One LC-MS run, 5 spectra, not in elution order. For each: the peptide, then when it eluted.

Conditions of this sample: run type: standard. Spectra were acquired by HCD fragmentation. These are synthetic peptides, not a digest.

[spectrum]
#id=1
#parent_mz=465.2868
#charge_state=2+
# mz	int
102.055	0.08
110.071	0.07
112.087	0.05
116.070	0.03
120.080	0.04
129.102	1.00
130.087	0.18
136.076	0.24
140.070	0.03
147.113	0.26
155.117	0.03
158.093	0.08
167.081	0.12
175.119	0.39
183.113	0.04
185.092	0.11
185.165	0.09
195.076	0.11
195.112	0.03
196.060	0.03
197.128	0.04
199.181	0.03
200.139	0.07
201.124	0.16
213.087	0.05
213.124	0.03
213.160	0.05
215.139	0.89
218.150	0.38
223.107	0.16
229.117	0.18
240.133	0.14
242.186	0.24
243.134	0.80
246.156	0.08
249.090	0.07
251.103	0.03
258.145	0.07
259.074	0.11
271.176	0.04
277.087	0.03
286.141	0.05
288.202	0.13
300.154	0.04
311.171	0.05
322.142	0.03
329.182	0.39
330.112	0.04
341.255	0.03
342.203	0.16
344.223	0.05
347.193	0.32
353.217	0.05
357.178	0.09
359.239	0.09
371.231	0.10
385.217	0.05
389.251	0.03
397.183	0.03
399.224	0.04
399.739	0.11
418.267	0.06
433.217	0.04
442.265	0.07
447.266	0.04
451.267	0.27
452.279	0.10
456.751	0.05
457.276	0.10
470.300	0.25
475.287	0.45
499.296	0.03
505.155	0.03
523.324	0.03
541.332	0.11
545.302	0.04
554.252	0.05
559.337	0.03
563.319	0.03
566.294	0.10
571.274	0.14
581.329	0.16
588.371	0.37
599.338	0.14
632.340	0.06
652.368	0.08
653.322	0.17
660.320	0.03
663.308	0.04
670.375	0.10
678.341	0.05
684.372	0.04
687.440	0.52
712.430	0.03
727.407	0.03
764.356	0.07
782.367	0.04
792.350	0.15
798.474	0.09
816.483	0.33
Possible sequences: {"IEVLKEAK": "near certain"}
Peak identities: Imm-E (102.055) | y1-H2O+ (129.102) | y1-NH3+ (130.087) | y1+ (147.113) | VL-CO internal (185.165) | y2-H2O+ (200.139) | y2-NH3+ (201.124) | VL internal (213.160) | a2+ (215.139) | y2+ (218.150) | EV internal (229.117) | KE-H2O internal (240.133) | LK internal (242.186) | b2+ (243.134) | KE internal (258.145) | y3-H2O+ (329.182) | VLK internal (341.255) | b3+ (342.203) | y6++ (344.223) | y3+ (347.193) | LKE-H2O internal (353.217) | LKE internal (371.231) | y7-H2O++ (399.739) | LKEA internal (442.265) | y4-H2O+ (457.276) | EVLK internal (470.300) | y4+ (475.287) | y5+ (588.371) | y6+ (687.440) | b6+ (712.430) | y7-H2O+ (798.474) | y7+ (816.483)
Looks chimeric with: RLDADLAR (2+, m/z 465.26): y1+ (175.119) | y2+ (246.156) | y3+ (359.239) | b3+ (385.217) | y5+ (545.302) | b6+ (684.372)
RT: 20.9 min

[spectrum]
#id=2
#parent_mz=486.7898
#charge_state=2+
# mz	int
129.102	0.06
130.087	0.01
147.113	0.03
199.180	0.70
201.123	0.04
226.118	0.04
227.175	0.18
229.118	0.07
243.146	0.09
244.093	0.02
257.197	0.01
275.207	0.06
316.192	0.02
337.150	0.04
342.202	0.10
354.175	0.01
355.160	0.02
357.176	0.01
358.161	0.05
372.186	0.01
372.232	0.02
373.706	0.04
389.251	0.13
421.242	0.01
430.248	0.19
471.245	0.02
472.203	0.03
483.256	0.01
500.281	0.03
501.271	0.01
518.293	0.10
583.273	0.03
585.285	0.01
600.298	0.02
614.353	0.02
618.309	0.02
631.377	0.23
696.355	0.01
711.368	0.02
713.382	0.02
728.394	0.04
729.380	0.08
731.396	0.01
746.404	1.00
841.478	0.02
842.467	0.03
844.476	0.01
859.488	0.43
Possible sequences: {"ILDLENKK": "near certain"}
Peak identities: y1-H2O+ (129.102) | y1-NH3+ (130.087) | y1+ (147.113) | a2+ (199.180) | LD-CO internal (201.123) | b2+ (227.175) | LD internal (229.118) | NK internal (243.146) | EN internal (244.093) | y2-H2O+ (257.197) | y2+ (275.207) | y5++ (316.192) | b3+ (342.202) | ENK-H2O internal (354.175) | LEN internal (357.176) | DLE internal (358.161) | ENK internal (372.186) | y6++ (373.706) | y3+ (389.251) | y7-H2O++ (421.242) | y7++ (430.248) | LDLE internal (471.245) | DLEN internal (472.203) | y4-H2O+ (500.281) | y4-NH3+ (501.271) | y4+ (518.293) | y5-NH3+ (614.353) | y5+ (631.377) | y6-H2O+ (728.394) | y6-NH3+ (729.380) | y6+ (746.404) | y7-H2O+ (841.478) | y7-NH3+ (842.467) | y7+ (859.488)
RT: 23.3 min

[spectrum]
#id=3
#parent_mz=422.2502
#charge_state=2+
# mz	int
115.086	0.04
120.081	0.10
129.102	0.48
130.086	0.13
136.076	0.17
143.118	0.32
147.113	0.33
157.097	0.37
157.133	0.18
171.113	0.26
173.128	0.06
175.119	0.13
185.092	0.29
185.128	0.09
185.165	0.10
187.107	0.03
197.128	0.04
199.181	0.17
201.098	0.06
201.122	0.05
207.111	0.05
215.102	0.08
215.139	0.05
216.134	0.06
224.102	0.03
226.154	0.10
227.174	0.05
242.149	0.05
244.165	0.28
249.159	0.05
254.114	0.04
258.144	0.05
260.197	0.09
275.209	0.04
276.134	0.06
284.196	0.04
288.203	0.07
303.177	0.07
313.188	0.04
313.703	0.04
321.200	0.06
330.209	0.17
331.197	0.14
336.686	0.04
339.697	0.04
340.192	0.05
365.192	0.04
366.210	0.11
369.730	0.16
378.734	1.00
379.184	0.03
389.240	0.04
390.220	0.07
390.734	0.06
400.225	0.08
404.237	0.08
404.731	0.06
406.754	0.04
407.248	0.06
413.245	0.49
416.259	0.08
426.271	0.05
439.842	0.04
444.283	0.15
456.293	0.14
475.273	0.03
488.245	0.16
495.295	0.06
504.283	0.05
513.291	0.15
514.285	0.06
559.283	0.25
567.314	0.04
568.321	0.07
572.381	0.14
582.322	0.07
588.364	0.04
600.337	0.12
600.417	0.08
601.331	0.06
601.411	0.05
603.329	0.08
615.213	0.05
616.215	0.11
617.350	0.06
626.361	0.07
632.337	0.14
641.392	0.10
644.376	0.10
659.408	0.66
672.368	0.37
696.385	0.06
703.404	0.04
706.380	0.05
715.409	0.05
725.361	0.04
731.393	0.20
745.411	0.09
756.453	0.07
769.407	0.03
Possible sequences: {"SPSKLSPK": "near certain"}
Peak identities: y1-H2O+ (129.102) | y1-NH3+ (130.086) | y1+ (147.113) | a2+ (157.097) | LS-CO internal (173.128) | b2+ (185.092) | LS internal (201.122) | SK internal (216.134) | y2-H2O+ (226.154) | y2+ (244.165) | b3-H2O+ (254.114) | y3-H2O+ (313.188) | y6-H2O++ (321.200) | y6++ (330.209) | y3+ (331.197) | b7-H2O++ (340.192) | y7-H2O++ (369.730) | y7++ (378.734) | b4+ (400.225) | parent-H2O++ (413.245) | y4-H2O+ (426.271) | y4+ (444.283) | b5-H2O+ (495.295) | y5+ (572.381) | b6-H2O+ (582.322) | b6+ (600.337) | y6-H2O+ (641.392) | y6+ (659.408) | y7+ (756.453)
RT: 22.3 min

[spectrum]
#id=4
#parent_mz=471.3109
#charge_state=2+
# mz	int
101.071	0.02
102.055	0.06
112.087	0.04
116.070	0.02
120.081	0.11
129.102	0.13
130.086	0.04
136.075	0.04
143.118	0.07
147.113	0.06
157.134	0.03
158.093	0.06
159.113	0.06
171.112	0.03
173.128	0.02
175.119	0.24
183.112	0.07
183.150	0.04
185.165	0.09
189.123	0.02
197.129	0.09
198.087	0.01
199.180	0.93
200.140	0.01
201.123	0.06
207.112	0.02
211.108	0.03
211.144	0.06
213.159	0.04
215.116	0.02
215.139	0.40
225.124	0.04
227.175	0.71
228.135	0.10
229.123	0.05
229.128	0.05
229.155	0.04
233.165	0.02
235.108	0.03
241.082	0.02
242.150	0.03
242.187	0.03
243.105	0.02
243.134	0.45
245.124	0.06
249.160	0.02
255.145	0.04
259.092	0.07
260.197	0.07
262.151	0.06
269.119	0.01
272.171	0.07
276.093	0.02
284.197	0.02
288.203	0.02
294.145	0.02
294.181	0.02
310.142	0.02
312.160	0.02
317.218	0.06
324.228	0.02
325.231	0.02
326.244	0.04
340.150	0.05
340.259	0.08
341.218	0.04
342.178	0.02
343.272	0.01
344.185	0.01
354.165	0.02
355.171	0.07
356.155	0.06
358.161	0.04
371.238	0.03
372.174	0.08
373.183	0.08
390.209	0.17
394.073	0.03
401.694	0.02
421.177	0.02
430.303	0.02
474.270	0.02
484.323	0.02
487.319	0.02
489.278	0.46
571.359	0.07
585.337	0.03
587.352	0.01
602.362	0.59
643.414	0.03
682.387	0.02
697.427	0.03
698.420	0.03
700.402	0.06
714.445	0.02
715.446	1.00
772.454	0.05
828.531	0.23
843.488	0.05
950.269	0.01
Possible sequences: {"ILLLVQSR": "near certain"}
Peak identities: Imm-Q (101.071) | Imm-R-NH3 (112.087) | y1-NH3+ (158.093) | y1+ (175.119) | LV-CO internal (185.165) | a2+ (199.180) | VQ-CO internal (200.140) | LV internal (213.159) | b2+ (227.175) | VQ internal (228.135) | y2-NH3+ (245.124) | y2+ (262.151) | LLV internal (326.244) | b3+ (340.259) | LVQ internal (341.218) | y3-NH3+ (373.183) | y3+ (390.209) | y4+ (489.278) | y5-NH3+ (585.337) | y5+ (602.362) | y6-NH3+ (698.420) | y6+ (715.446) | y7+ (828.531)
RT: 39.8 min

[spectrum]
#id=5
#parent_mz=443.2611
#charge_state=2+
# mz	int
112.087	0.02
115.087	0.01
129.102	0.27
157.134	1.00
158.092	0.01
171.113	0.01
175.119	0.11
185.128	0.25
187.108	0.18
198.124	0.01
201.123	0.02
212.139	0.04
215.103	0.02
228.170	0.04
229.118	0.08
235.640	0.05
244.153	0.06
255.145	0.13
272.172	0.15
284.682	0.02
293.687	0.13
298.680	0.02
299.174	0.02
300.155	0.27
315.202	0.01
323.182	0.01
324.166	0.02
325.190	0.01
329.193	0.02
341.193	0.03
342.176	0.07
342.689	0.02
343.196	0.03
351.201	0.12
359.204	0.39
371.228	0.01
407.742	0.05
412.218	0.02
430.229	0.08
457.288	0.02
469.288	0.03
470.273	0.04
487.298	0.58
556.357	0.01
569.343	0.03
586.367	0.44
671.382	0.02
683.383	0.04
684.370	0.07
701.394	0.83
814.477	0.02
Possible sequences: {"AIDVKSPR": "near certain"}
Peak identities: Imm-R-NH3 (112.087) | a2+ (157.134) | y1-NH3+ (158.092) | y1+ (175.119) | b2+ (185.128) | DV-CO internal (187.108) | ID-CO internal (201.123) | DV internal (215.103) | VK internal (228.170) | ID internal (229.118) | y4-NH3++ (235.640) | y4++ (244.153) | y2-NH3+ (255.145) | y2+ (272.172) | y5-H2O++ (284.682) | y5++ (293.687) | b3+ (300.155) | VKS internal (315.202) | y3-H2O+ (341.193) | y3-NH3+ (342.176) | y6-NH3++ (342.689) | DVK internal (343.196) | y6++ (351.201) | y3+ (359.204) | y7++ (407.742) | DVKS internal (430.229) | y4-H2O+ (469.288) | y4-NH3+ (470.273) | y4+ (487.298) | y5-NH3+ (569.343) | y5+ (586.367) | y6-H2O+ (683.383) | y6-NH3+ (684.370) | y6+ (701.394) | y7+ (814.477)
RT: 16.7 min